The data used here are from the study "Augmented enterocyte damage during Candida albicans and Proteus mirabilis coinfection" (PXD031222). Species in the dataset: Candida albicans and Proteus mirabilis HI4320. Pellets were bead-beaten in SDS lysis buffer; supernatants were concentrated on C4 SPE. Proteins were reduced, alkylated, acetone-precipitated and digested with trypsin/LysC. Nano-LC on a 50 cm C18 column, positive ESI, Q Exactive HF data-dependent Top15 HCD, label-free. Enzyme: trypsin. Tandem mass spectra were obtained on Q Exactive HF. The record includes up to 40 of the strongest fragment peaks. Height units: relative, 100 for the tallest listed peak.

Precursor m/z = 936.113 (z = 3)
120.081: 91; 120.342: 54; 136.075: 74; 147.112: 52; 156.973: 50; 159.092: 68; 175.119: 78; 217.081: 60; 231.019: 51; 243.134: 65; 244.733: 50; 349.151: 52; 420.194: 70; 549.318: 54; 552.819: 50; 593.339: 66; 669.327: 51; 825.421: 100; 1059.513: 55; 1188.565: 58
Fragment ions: {"y1": 175.12, "y4": 549.32, "y6": 825.42, "y8": 1059.51, "y9": 1188.57, "b3": 349.15, "b4": 420.19, "int. SE": 217.08, "int. IE": 243.13, "imm. F": 120.08, "imm. Y": 136.08}
ID: SFNAIEDASEQLEALEAYFENFLR [fairly confident]
Mods: none
Elemental formula: C126H184N30O43
Backbone bonds with an ion: 7 of 23
Neutral mass: 2805.317 Da